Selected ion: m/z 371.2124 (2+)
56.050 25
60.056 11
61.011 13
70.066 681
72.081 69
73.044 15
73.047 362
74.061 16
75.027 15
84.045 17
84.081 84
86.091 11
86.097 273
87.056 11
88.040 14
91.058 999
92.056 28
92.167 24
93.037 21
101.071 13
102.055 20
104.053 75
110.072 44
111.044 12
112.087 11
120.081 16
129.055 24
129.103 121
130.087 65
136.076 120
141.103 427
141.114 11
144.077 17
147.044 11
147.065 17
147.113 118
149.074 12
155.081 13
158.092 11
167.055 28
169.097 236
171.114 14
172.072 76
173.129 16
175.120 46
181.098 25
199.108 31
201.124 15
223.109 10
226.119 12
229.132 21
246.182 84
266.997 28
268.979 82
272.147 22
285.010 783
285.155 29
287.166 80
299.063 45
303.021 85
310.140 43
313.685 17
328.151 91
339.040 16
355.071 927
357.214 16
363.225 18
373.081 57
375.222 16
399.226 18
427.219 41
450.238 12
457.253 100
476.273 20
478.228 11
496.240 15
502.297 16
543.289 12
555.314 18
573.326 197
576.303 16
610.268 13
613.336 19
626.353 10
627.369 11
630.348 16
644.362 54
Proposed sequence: PAPTEVK (prob. 0.99)
Monoisotopic mass: 740.4069 Da
Error: +4.6 ppm
Matched intensity: 34%
Cleavages seen: 6 of 6
Ion assignments:
70.066	imm. P
141.103	a2
169.097	b2
573.326	y5
129.103	y1-H2O
147.113	y1
328.151	int. PTE
84.081	imm. K-NH3
246.182	y2
287.166	y5++
72.081	imm. V
130.087	y1-NH3
644.362	y6
310.140	int. PTE-H2O
427.219	int. PTEV
102.055	imm. E
476.273	y4
555.314	y5-H2O
84.045	imm. E-H2O
357.214	y3-H2O
74.061	imm. T
375.222	y3
496.240	b5
478.228	b5-H2O
626.353	y6-H2O

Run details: The analysed material came from Mus musculus. The sample: material: brain tryptic digest; dose: 100 ng peptide injected. Proteins were subjected to digestion with trypsin. MS2 spectra: HCD, acquired on Q Exactive.